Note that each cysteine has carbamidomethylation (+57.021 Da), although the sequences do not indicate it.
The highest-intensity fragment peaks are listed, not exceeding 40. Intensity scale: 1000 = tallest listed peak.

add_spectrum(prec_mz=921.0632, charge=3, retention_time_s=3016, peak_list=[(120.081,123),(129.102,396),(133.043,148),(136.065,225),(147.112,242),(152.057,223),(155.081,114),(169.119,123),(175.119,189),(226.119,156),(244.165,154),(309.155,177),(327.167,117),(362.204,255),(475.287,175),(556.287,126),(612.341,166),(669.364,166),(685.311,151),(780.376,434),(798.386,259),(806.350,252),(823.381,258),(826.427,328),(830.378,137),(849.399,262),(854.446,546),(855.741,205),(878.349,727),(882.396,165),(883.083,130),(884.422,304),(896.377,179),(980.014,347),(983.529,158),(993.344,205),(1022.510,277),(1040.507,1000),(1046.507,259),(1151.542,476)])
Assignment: EGS[Phospho]GRFS[Phospho]LPGATCLQGEGQGHLSQK
Assignment confidence: high, 90%
Also possible: none found
Elemental formula: C108H175N35O44P2S
Calculated mass: 2760.1728 Da
Mass error: -1.8 ppm
Backbone bonds with an ion: 8 of 24
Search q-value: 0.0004
Source protein: Gasdermin-D (GSDMD, P57764)
Position in protein: 179-203
Species: Homo sapiens
Measured neutral mass: 2760.168 Da
Residues the ladder does not order: E1-L8, P9-Q15, G16-E17, G18-Q19, S23-Q24
Matched peaks:
* 120.081 = imm. F
* 129.102 = y(1)-H2O
* 133.043 = imm. C(cam)
* 147.112 = y(1)
* 155.081 = int. PG
* 226.119 = int. PGA
* 327.167 = int. PGAT
* 362.204 = y(3)
* 475.287 = y(4)
* 612.341 = y(5)
* 669.364 = y(6)
* 798.386 = y(15)-H2O++
* 854.446 = y(8)
* 884.422 = y(17)++
* 1040.507 = y(10)
* 1151.542 = y(11)-NH3

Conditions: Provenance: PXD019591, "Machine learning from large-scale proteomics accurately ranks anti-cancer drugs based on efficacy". The biological source of the sample is Homo sapiens. Conditions of this sample: material: cancer cell line. Proteins were subjected to digestion with trypsin. Spectra were acquired on Q Exactive Plus.